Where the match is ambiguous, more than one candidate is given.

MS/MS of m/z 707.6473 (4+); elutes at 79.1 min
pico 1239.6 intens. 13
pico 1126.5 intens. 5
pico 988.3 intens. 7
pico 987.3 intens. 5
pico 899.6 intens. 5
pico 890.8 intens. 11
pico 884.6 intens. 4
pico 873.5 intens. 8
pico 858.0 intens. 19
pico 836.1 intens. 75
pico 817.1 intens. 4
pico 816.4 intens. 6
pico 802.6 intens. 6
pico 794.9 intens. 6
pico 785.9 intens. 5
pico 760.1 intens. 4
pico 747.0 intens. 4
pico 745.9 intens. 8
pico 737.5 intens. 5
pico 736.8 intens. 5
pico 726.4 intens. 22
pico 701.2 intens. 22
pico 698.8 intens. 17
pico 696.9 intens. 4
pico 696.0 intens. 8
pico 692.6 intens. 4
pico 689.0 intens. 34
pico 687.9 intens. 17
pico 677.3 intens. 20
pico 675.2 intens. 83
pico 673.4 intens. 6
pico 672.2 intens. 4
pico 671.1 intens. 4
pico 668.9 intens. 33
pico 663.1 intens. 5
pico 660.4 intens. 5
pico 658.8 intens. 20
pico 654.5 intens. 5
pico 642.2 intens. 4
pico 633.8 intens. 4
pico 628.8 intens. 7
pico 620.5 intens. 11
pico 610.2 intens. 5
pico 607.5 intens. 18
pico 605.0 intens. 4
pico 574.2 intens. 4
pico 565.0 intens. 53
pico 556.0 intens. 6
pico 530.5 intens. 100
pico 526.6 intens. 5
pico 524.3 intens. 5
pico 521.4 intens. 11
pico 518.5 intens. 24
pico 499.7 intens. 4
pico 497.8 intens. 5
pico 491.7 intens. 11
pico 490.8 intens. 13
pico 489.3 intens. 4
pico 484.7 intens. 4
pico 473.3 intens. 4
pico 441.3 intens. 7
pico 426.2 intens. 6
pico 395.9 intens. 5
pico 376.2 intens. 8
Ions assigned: y1 +K[TMT6plex] 376.2, y9²⁺ 726.4, y10²⁺ +H 794.9, b5 701.2, b7 +PT 899.6, b9 +VQ 1126.5, b10 +L 1239.6, b10²⁺ 620.5, b11²⁺ +H 689.0, b12²⁺ +P 737.5, y7-H3PO4²⁺ 565.0, y8-H3PO4²⁺ 628.8, y10-H3PO4²⁺ 745.9, b14-H3PO4²⁺ 836.1, b15-H3PO4²⁺ 884.6, y10³⁺ or y6²⁺ 530.5
Interpretation: [TMT6plex]-SSSPLPTVQLHPQS[Phospho]PTAGK[TMT6plex]K[TMT6plex], confident
Modified residues: a TMT 6/10/11-plex tag on the N-terminus, phosphorylation on S14, a TMT 6/10/11-plex tag on K19 and a TMT 6/10/11-plex tag on K20; Elemental formula: C114[13C]12H211N29[15N]3O38P; Explained intensity: 44%; Bond coverage: 7 of 19; Organism: Homo sapiens; Observed mass: 2826.560 Da; Order not fixed by the main ion series: S1-L5, P6-T7, V8-Q9, Q13-K19

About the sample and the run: The sample comes from Homo sapiens. Nuclear/cytosolic fractionation; LysC/trypsin digestion, TMT labelling and pooling, Fe-NTA phosphopeptide enrichment, high-pH reversed-phase fractionation (6 fractions); nanoLC on Accucore150 C18, Orbitrap Fusion Lumos, SPS-MS3 TMT. Sample conditions: strain: HEK293T; material: cells; extract: phosphopeptide enrichment (Fe-NTA); fraction: 1. Digestion protease: trypsin. Spectra from Orbitrap Fusion Lumos, fragmentation method CID. The fragment scans are low resolution (about ±0.5 m/z).